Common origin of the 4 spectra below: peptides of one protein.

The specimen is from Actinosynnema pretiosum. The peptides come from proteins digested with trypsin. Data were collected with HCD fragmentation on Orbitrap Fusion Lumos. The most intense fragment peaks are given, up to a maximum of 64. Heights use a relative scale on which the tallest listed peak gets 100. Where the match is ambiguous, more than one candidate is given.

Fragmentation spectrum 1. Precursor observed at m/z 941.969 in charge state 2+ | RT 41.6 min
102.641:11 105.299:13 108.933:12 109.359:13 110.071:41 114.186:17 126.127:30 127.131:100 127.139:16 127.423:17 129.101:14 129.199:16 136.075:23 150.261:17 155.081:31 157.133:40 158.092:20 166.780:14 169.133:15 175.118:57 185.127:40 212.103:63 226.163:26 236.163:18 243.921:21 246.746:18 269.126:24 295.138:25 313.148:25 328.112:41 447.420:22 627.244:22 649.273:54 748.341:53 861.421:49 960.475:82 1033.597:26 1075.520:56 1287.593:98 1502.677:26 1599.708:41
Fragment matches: 175.118 (y1 +R), 649.273 (y6), 748.341 (y7 +V), 861.421 (y8 +L), 960.475 (y9 +V), 1075.520 (y10 +D), 1287.593 (y12 +PD), 1502.677 (y15 +GGT), 1599.708 (y16 +P), 185.127 (b2 +AL), 158.092 (y1-NH3), 157.133 (a2), 155.081 (internal PG), 212.103 (internal PGG), 313.148 (internal PGGT), 328.112 (internal PDD)
Best match: ALVPGGTPDDVLVAAGC[Carbamidomethyl]DR - 0.99

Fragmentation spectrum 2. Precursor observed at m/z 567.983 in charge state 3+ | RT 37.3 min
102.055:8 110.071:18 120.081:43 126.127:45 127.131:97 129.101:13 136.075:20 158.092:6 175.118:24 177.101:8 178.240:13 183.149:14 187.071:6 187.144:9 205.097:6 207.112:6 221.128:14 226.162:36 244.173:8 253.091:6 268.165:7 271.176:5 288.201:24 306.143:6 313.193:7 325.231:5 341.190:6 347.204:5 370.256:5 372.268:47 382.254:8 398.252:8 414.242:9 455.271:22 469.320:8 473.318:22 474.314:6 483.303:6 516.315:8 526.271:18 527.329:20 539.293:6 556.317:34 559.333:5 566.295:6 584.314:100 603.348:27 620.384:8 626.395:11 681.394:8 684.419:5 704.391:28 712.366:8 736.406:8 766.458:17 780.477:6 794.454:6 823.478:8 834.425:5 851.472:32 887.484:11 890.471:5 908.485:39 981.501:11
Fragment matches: 175.118 (y1 +R), 288.201 (y2 +L), 516.315 (y4 +VE), 603.348 (y5 +S), 704.391 (y6 +T), 908.485 (y8 +GF), 398.252 (b4), 455.271 (b5 +G), 584.314 (b6 +E), 341.190 (b7^2+ +P), 794.454 (b8 +L), 851.472 (b9 +G), 158.092 (y1-NH3), 271.176 (y2-NH3), 834.425 (y7-NH3), 890.471 (y8-H2O), 120.081 (b2-NH3^2+), 566.295 (b6-H2O), 981.501 (b10-NH3), 370.256 (a4), 556.317 (a6), 766.458 (a8), 823.478 (a9), 268.165 (internal PLG), 306.143 (internal GFT), 102.055 (Imm-E)
Best match: RVAAGEPLGFTSVELR - 0.99

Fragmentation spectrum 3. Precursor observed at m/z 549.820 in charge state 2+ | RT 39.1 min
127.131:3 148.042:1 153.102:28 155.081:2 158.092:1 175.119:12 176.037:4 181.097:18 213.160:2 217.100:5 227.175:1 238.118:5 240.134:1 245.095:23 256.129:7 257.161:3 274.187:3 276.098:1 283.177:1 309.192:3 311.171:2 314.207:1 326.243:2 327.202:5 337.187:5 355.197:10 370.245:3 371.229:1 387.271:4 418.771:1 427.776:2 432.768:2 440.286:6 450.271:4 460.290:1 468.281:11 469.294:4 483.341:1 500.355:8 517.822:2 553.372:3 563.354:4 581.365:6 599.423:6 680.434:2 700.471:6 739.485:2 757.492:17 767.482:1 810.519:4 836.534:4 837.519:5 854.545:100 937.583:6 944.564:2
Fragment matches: 175.119 (y1 +R), 274.187 (y2 +V), 387.271 (y3 +L), 500.355 (y4 +L), 599.423 (y5 +V), 700.471 (y6 +T), 757.492 (y7 +G), 854.545 (y8 +P), 427.776 (y8^2+), 245.095 (b2 +PM[Oxidation]), 158.092 (y1-NH3), 257.161 (y2-NH3), 370.245 (y3-NH3), 739.485 (y7-H2O), 836.534 (y8-H2O), 837.519 (y8-NH3), 418.771 (y8-H2O^2+), 937.583 (y9-CH4SO), 181.097 (b2-CH4SO), 217.100 (a2), 517.822 (p-CH4SO^2+), 155.081 (internal PG), 213.160 (internal VL), 227.175 (internal LL), 238.118 (internal PGT-H2O), 256.129 (internal PGT), 314.207 (internal TVL), 326.243 (internal VLL), 355.197 (internal PGTV), 371.229 (internal GTVL), 468.281 (internal PGTVL), 581.365 (internal PGTVLL)
Best match: PM[Oxidation]PGTVLLVR - 0.99

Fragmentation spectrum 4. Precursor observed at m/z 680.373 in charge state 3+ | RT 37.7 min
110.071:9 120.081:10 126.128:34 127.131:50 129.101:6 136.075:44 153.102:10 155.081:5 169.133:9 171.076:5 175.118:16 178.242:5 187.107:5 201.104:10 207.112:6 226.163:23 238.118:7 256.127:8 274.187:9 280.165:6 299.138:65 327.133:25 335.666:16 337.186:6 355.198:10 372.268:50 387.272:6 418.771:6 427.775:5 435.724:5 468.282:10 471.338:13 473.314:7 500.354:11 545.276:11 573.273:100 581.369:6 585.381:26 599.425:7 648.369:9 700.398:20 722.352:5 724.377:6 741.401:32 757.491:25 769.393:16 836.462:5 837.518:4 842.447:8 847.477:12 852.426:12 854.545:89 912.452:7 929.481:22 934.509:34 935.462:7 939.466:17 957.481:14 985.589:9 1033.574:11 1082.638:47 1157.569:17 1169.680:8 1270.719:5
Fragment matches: 175.118 (y1 +R), 274.187 (y2 +V), 387.272 (y3 +L), 500.354 (y4 +L), 599.425 (y5 +V), 757.491 (y7 +GT), 854.545 (y8 +P), 427.775 (y8^2+), 985.589 (y9 +M), 1082.638 (y10 +P), 1169.680 (y11 +S), 1270.719 (y12 +T), 573.273 (b7), 335.666 (b8^2+ +P), 769.393 (b9 +V), 435.724 (b10^2+ +T), 957.481 (b11 +S), 837.518 (y8-NH3), 418.771 (y8-H2O^2+), 852.426 (b10-H2O), 939.466 (b11-H2O), 545.276 (a7), 741.401 (a9), 929.481 (a11), 238.118 (internal PGT-H2O), 256.127 (internal PGT), 355.198 (internal GPVT), 468.282 (internal PGTVL), 581.369 (internal PGTVLL)
Best match: RGASSGGPVTSPMPGTVLLVR - 0.99

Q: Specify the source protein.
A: Biotin-dependent 3-methylcrotonyl-coenzyme A carboxylase alpha1 subunit (KCV87_24745, A0AA45L3R0).

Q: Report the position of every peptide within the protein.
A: RVAAGEPLGFTSVELR (317-332), ALVPGGTPDDVLVAAGCDR (446-464), RGASSGGPVTSPMPGTVLLVR (565-585), PMPGTVLLVR (576-585).

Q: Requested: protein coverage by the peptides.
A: Covered: 56 of 643 residues = 9%.